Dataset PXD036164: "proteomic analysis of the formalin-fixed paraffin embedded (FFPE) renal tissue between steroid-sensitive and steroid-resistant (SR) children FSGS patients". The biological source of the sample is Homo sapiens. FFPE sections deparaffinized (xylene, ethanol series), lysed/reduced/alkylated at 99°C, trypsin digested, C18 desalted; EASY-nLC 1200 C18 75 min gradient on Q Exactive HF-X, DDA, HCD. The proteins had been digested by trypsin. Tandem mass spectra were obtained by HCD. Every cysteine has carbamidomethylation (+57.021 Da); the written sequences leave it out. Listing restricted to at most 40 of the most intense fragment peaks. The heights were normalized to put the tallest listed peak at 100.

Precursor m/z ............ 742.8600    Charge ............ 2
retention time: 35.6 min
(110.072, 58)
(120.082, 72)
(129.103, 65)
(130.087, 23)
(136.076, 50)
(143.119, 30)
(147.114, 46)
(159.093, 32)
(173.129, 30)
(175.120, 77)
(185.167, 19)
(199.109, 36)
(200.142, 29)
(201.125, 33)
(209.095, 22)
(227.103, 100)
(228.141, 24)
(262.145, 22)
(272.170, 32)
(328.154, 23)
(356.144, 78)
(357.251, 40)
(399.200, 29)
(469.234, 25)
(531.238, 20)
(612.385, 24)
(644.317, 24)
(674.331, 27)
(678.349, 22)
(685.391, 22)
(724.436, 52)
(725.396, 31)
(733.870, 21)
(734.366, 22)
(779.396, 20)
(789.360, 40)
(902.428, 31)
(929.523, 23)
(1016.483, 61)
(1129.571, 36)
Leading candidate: [Formyl]-TPELNLDQFHDK
P(correct): 90%
Close rivals: none in contention
PTMs: formylation on the N-terminus; Source protein: Calnexin (CANX, P27824); Residues: 171-182; Species: Homo sapiens; Measured neutral mass: 1483.705 Da
Peak annotations: 147.114 is y1; 262.145 is y2; 399.200 is y3; 674.331 is y5; 789.360 is y6; 902.428 is y7; 1016.483 is y8; 1129.571 is y9; 227.103 is b2; 356.144 is b3; 469.234 is b4; 129.103 is y1-H2O; 130.087 is y1-NH3; 209.095 is b2-H2O; 678.349 is b6-H2O; 199.109 is a2; 328.154 is a3; 110.072 is imm(H); 120.082 is imm(F)